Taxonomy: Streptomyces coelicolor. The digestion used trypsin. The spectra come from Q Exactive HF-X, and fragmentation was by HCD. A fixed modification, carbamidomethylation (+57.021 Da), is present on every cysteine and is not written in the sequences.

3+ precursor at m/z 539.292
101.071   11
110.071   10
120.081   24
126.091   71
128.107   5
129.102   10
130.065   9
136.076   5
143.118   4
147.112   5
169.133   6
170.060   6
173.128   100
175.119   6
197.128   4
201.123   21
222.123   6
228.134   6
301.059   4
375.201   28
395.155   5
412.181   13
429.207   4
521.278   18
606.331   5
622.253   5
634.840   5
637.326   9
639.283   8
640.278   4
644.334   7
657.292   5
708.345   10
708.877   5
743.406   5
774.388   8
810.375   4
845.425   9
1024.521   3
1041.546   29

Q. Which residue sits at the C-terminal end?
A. Lysine (K)

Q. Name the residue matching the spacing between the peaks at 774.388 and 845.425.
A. For a gap of 71.037, the match is alanine (A), with residue mass 71.037.

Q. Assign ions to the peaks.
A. y1 +K = 147.112 | y5 = 637.326 | y6 +H = 774.388 | y7 +A = 845.425 | y9 +PV = 1041.546 | y9²⁺ = 521.278 | y10²⁺ +K[Acetyl] = 606.331 | y11²⁺ +G = 634.840 | b2 +TV = 201.123 | y1-H2O = 129.102 | y9-NH3 = 1024.521 | a2 = 173.128 | int PV-CO = 169.133 | int PV = 197.128 | int GK[Acetyl] = 228.134 | int FGK[Acetyl] = 375.201 | Q immonium = 101.071 | H immonium = 110.071 | F immonium = 120.081 | K(ac)-NH3 immonium = 126.091 | K(ac) immonium = 143.118

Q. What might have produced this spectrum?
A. TVFGK[Acetyl]PVAHFQNTK [0.99]

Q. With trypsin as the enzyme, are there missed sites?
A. None were missed.

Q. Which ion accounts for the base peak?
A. Peak at m/z 173.128, assigned a2: the first 2 residues (TV), charge 1+, minus CO.